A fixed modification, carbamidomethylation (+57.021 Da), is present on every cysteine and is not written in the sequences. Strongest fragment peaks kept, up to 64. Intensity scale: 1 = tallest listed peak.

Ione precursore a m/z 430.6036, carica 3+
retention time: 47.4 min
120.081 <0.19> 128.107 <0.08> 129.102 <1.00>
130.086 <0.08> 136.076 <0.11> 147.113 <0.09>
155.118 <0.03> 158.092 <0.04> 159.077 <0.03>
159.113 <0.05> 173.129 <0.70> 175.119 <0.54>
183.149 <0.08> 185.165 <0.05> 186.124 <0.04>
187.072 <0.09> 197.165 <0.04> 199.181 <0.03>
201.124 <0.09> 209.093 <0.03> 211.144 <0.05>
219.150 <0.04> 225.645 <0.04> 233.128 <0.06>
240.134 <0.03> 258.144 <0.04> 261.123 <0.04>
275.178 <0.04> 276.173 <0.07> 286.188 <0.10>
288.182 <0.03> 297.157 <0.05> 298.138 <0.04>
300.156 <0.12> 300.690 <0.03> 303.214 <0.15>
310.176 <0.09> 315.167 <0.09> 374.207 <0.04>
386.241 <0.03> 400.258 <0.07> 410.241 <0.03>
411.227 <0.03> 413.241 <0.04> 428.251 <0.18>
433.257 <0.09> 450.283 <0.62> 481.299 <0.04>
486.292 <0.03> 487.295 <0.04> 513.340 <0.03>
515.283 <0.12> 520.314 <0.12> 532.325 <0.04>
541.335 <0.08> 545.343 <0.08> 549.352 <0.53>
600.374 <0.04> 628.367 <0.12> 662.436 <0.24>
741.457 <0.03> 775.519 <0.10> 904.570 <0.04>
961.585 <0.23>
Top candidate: TVKGELLVFKR - 0.99
Chemical formula: C60H104N16O15
Precursor mass error: +1.8 ppm
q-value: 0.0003
Protein: Oligopeptide/dipeptide ABC transporter, periplasmic peptide-binding protein, putative (TDE_0985, Q73P15)
Taxon: Treponema denticola
Precursor neutral mass: 1288.789 Da
Stretches of unproven order: T1-V2
Assigned peaks: 173.13: a2, 450.28: y3, 175.12: y1, 549.35: y4, 662.44: y5, 961.59: y8, 120.08: F immonium, 428.25: int(KGEL), 303.21: y2, 515.28: b5, 300.16: int(GEL), 628.37: b6, 775.52: y6, 286.19: y2-NH3, 433.26: y3-NH3, 315.17: int(KGE), 187.07: int(GE), 201.12: b2, 545.34: y9++, 276.17: int(FK), 297.16: int(KGE-H2O), 600.37: a6, 904.57: y7, 258.14: b5++, 481.30: y8++, 158.09: y1-NH3, 413.24: int(GELL), 186.12: int(KG), 225.65: y3++, 532.33: y4-NH3, 275.18: y4++, 159.08: int(GE-CO), 741.46: b7, 386.24: b4

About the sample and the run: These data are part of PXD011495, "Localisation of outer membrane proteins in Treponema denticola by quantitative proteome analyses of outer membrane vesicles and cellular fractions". The sample material stems from Treponema denticola ATCC 35405. Sample details: strain: ATCC 35405. Protease: trypsin. Fragmentation by HCD; spectra measured on Q Exactive.